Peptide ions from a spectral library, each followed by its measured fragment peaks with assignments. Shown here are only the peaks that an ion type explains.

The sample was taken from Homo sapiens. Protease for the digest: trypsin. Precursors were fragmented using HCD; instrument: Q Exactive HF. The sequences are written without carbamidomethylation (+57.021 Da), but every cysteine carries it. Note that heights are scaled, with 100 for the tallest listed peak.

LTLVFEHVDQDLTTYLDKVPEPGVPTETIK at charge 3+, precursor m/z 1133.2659
129.1023	19	y1-H2O+
136.0757	8	immonium Y
147.1131	4	y1+
197.1281	3	b2-H2O+
215.1385	3	b2+
227.1013	4	int. PE
244.1291	10	int. DK
310.2116	15	b3-H2O+
328.2233	6	b3+
357.2159	4	int. LDK
361.2454	4	y3+
427.2899	4	b4+
480.2475	5	int. PEPGV
649.3332	4	b11++
688.3879	32	y6+
697.8992	4	y13++
747.3899	4	b13-H2O++
797.9128	7	b14-H2O++
840.4633	6	b7+
879.4338	4	b15-H2O++
939.5351	7	b8+
941.5323	33	y9+
1054.5636	4	b9+
1116.0891	28	b19++
1127.5797	5	p-NH3+++
1149.6244	4	y11-H2O+
1150.5903	4	y11-NH3+
1167.6260	100	y11+
1182.6115	4	b10+
1266.6970	11	y12+
1297.6428	8	b11+
1348.2018	4	y24++
1355.7155	4	b24++
1410.7284	8	b12+
1509.8219	4	y14+
1511.7770	6	b13+
1594.8191	4	b14-H2O+
1757.8906	4	b15-H2O+
1775.8885	4	b15+
1888.9698	5	b16+
2004.0057	6	b17+
Probability correct: 99%

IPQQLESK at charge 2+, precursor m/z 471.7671
129.1024	64	y1-H2O+
130.0865	18	y1-NH3+
147.1128	54	y1+
183.1490	12	a2+
211.1437	12	b2+
234.1448	24	y2+
354.1752	9	int. PQQ
406.7130	14	y7-NH3++
415.2238	100	y7++
459.2454	19	y4-NH3+
596.3041	30	int. PQQLE
604.3296	13	y5+
715.3604	12	y6-NH3+
732.3881	18	y6+
829.4401	26	y7+
Probability correct: 99%

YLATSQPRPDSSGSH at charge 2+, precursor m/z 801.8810
136.0756	41	immonium Y
156.0766	100	y1+
173.0926	8	int. AT
243.1090	16	y2+
249.1595	91	a2+
277.1544	71	b2+
348.1929	20	b3+
474.1961	18	y5+
628.2826	32	y12++
663.8049	63	y13++
686.2818	9	y7+
720.3436	24	y14++
792.8765	44	p-H2O++
939.4307	77	y9+
1067.4830	8	y10+
1129.5679	22	b10+
1154.5139	32	y11+
1255.5659	28	y12+
1326.6105	49	y13+
1360.6621	13	b13+
1429.6692	10	b14-H2O+
1447.6769	37	b14+
Probability correct: 99%